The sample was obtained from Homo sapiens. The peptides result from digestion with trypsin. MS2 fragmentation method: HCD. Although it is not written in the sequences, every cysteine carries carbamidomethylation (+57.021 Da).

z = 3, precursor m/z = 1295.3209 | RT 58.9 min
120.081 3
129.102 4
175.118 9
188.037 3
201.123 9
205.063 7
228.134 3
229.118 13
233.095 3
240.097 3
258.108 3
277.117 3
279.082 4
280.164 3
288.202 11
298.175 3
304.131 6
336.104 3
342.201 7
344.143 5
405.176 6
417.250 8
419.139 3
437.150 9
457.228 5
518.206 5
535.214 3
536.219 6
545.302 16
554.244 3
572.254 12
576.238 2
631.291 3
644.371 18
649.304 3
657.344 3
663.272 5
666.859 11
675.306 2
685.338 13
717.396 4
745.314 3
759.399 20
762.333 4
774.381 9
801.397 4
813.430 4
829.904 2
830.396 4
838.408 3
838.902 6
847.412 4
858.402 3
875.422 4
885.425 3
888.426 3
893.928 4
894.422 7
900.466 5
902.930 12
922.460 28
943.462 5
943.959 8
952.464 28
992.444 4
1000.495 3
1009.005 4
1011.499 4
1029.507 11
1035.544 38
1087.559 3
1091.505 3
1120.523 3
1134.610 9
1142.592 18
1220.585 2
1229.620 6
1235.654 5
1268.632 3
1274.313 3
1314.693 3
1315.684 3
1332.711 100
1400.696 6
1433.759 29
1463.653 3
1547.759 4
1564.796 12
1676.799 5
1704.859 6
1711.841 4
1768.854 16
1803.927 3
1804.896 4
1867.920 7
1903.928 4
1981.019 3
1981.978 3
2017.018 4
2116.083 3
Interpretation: DLIDDLKSELSGNFEQVIVGM(+15.99)MTPTVLYDVQELR (confidence 85%)
Monoisotopic mass: 3882.9271 Da
Matched intensity: 86%
Backbone bonds with an ion: 30 of 33
Protein's organism: Homo sapiens
Measured neutral mass: 3882.941 Da
Fragment assignments:
175.118 → y(1)
288.202 → y(2)
545.302 → y(4)
644.371 → y(5)
759.399 → y(6)
922.460 → y(7)
1035.544 → y(8)
1134.610 → y(9)
1235.654 → y(10)
1332.711 → y(11)
666.859 → y(11)^2+
1433.759 → y(12)
1564.796 → y(13)
1711.841 → y(14)
1768.854 → y(15)
1867.920 → y(16)
1981.019 → y(17)
229.118 → b(2)
342.201 → b(3)
457.228 → b(4)
572.254 → b(5)
685.338 → b(6)
813.430 → b(7)
900.466 → b(8)
1029.507 → b(9)
1142.592 → b(10)
1229.620 → b(11)
1400.696 → b(13)
1547.759 → b(14)
774.381 → b(14)^2+
1676.799 → b(15)
838.902 → b(15)^2+
902.930 → b(16)^2+
1903.928 → b(17)
952.464 → b(17)^2+
2017.018 → b(18)
1009.005 → b(18)^2+
2116.083 → b(19)
1314.693 → y(11)-H2O
1315.684 → y(11)-NH3
847.412 → y(14)-H2O^2+
1704.859 → y(15)-CH4SO
1803.927 → y(16)-CH4SO
554.244 → b(5)-H2O
1011.499 → b(9)-H2O
1268.632 → b(12)-H2O
829.904 → b(15)-H2O^2+
830.396 → b(15)-NH3^2+
893.928 → b(16)-H2O^2+
894.422 → b(16)-NH3^2+
943.462 → b(17)-H2O^2+
943.959 → b(17)-NH3^2+
1000.495 → b(18)-NH3^2+
201.123 → a(2)
657.344 → a(6)
205.063 → int(GM(+15.99))
228.134 → int(QV)
233.095 → int(MT)
240.097 → int(EQ-H2O)
258.108 → int(EQ)
277.117 → int(FE)
279.082 → int(M(+15.99)M)
280.164 → int(PTV-H2O)
298.175 → int(PTV)
304.131 → int(VGM(+15.99))
336.104 → int(GM(+15.99)M)
344.143 → int(IDD)
405.176 → int(FEQ)
437.150 → int(GM(+15.99)MT)
120.081 → F immonium